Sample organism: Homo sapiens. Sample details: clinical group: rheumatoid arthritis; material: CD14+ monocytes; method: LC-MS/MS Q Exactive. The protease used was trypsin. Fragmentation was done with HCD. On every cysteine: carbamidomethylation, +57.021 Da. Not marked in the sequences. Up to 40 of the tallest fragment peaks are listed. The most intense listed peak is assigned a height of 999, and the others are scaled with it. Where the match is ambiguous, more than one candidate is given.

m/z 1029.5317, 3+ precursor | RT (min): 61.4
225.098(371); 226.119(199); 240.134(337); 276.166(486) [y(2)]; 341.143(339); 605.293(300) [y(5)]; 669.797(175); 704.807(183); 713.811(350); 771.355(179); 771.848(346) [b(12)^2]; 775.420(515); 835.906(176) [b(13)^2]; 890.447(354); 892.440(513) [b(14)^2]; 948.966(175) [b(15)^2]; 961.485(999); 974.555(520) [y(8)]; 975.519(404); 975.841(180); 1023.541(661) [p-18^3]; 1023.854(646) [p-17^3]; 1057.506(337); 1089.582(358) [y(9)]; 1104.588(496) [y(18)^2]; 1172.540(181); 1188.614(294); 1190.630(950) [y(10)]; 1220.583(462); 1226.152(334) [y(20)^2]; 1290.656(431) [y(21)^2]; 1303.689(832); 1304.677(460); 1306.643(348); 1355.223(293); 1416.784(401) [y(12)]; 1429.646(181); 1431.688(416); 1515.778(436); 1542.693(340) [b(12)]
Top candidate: YSQKEDKYEEEIKILTDKLKEAETR [0.90]
Formula: C135H220N34O48
Precursor error: -2.8 ppm
Bonds covered: 11 of 24
Source protein: Tropomyosin alpha-3 chain (TPM3, P06753)
Protein's organism: Homo sapiens
Stretches of unproven order: Y1-K4, D6-K7, Y8-I12, K18-K20, E21-E23, T24-R25